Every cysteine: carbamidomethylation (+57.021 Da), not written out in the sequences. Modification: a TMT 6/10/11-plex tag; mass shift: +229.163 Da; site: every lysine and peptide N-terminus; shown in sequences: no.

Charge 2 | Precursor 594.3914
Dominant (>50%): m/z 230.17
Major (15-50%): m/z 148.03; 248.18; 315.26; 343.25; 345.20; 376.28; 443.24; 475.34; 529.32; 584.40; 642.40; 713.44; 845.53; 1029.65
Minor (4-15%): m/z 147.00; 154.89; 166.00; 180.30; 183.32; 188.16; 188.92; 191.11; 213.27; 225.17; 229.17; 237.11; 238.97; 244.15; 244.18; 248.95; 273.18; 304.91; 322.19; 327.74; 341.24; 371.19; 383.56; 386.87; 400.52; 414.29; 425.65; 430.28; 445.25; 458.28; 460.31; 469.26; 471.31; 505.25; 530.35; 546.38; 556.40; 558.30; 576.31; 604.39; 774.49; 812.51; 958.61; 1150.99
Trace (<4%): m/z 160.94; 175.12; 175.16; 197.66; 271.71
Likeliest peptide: IAGLEVK
Assignment confidence: 0.98
Modifications: only the fixed ones; Precursor error: -0.7 ppm; Explained intensity: 50%; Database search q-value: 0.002; Residues whose order the peaks leave open: none
What each peak is:
230.17,intact tag
713.44,b5
376.28,y1
845.53,y6
343.25,b1
315.26,a1
475.34,y2
584.40,b4
471.31,b3
774.49,y5
604.39,y3
812.51,b6
414.29,b2
556.40,a4
371.19,int AGLE

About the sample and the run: Proteins were digested with trypsin. The mass spectrometer used for acquisition was Orbitrap Fusion Lumos.